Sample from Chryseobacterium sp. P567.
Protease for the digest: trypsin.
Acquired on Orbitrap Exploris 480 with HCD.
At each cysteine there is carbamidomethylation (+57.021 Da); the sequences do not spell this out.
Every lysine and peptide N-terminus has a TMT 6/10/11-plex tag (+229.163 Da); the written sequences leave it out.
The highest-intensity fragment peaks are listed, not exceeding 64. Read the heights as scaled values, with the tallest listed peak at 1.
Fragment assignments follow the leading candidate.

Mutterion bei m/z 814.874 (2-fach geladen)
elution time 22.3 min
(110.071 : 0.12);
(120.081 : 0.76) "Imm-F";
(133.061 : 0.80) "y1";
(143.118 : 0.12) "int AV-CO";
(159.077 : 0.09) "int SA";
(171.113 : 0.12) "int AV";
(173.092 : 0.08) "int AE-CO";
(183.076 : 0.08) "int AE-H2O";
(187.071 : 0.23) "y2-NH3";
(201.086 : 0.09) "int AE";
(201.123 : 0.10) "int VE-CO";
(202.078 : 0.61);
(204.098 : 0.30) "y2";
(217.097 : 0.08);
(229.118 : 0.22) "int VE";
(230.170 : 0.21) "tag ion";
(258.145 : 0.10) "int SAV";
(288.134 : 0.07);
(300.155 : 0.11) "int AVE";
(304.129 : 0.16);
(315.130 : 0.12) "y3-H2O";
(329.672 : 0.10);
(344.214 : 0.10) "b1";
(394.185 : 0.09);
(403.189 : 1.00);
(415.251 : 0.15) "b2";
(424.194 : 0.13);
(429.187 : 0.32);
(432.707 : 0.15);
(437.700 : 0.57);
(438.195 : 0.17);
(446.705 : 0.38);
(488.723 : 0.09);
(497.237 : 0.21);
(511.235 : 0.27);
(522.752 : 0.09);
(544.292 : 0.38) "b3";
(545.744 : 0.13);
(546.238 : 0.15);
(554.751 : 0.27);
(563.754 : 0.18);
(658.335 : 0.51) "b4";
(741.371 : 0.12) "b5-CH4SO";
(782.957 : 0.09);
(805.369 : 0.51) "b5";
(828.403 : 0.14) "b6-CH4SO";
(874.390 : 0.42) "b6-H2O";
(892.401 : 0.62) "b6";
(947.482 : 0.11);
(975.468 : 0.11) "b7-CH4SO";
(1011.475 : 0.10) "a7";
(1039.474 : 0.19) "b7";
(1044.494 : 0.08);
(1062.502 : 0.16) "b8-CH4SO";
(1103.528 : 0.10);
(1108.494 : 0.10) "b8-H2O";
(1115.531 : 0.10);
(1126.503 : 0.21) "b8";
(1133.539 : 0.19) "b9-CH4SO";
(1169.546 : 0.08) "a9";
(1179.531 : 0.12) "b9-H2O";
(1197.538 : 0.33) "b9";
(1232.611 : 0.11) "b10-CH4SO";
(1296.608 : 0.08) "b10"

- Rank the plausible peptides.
  NAENM[Oxidation]SFSAVEAN (confident, 99%)

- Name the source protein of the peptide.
  Dihydrolipoyllysine-residue succinyltransferase component of 2-oxoglutarate dehydrogenase complex (odhB, A0AAD1DU83, Chryseobacterium indologenes), residues 291 to 303.

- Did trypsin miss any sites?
  No site was missed.